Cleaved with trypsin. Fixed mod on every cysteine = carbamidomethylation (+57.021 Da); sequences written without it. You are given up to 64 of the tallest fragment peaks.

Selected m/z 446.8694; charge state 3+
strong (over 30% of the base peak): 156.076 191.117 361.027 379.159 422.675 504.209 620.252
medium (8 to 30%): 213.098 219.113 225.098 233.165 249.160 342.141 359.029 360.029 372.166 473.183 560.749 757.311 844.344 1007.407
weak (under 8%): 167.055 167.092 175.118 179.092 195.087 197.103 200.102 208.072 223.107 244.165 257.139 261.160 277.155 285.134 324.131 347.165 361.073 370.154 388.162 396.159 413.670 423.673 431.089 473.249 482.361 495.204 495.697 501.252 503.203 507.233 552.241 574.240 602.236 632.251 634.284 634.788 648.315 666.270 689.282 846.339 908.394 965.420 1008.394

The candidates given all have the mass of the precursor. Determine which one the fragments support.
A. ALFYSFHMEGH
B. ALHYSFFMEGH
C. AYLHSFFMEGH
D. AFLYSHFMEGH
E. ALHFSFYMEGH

Answer: D (AFLYSHFMEGH). Matches (b and y ions) = 11 for A, 6 for B, 6 for C, 14 for D and 5 for E.

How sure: 99%
Matched peaks: 156.076: y1 | 213.098: y2 | 342.141: y3 | 473.183: y4 | 620.252: y5 | 757.311: y6 | 379.159: y6^2+ | 844.344: y7 | 422.675: y7^2+ | 1007.407: y8 | 504.209: y8^2+ | 560.749: y9^2+ | 634.284: y10^2+ | 219.113: b2 | 195.087: y2-H2O | 324.131: y3-H2O | 602.236: y5-H2O | 370.154: y6-H2O^2+ | 413.670: y7-H2O^2+ | 495.204: y8-H2O^2+ | 191.117: a2 | 197.103: int(SH-CO) | 225.098: int(SH) | 233.165: int(FL-CO) | 249.160: int(LY-CO) | 257.139: int(HF-CO) | 261.160: int(FL) | 277.155: int(LY) | 285.134: int(HF) | 372.166: int(SHF) | 388.162: int(YSH)